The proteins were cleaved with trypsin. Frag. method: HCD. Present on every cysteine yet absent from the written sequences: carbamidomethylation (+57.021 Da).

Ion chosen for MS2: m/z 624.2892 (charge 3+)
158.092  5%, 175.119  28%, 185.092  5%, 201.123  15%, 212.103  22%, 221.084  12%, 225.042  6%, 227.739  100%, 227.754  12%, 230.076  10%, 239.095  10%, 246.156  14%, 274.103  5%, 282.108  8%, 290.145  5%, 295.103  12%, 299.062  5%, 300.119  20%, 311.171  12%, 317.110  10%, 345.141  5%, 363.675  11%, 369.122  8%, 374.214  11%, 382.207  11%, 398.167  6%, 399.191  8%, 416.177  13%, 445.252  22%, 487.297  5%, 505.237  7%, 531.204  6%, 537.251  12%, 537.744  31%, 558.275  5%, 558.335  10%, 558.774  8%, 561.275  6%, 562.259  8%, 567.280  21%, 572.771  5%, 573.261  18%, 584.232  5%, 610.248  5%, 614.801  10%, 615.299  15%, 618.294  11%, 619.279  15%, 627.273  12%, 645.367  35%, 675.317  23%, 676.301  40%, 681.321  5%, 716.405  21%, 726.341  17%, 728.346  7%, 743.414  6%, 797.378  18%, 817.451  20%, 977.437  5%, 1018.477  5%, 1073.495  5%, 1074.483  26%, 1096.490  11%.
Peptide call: TDGAAPNVAPSDVGGGGGTN[+0.9840]R, 98%
PTMs: deamidation on N20 | Formula: C74H119N25O32 | Monoisotopic mass: 1869.8453 Da | Precursor mass error: +0.3 ppm | Explained intensity: 39% | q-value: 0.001
Matched peaks: 158.092 y1-NH3; 175.119 y1; 274.103 b3; 282.108 PSD-H2O internal; 290.145 y2; 300.119 PSD internal; 311.171 PNV internal; 345.141 b4; 382.207 APNV internal; 398.167 b5-H2O; 416.177 b5; 505.237 y5; 537.744 y12++; 562.259 y6; 573.261 y13++; 610.248 b7-NH3; 619.279 y7; 627.273 b7; 676.301 y8; 726.341 b8; 728.346 y16++; 797.378 b9; 977.437 y11; 1074.483 y12; 1096.490 b12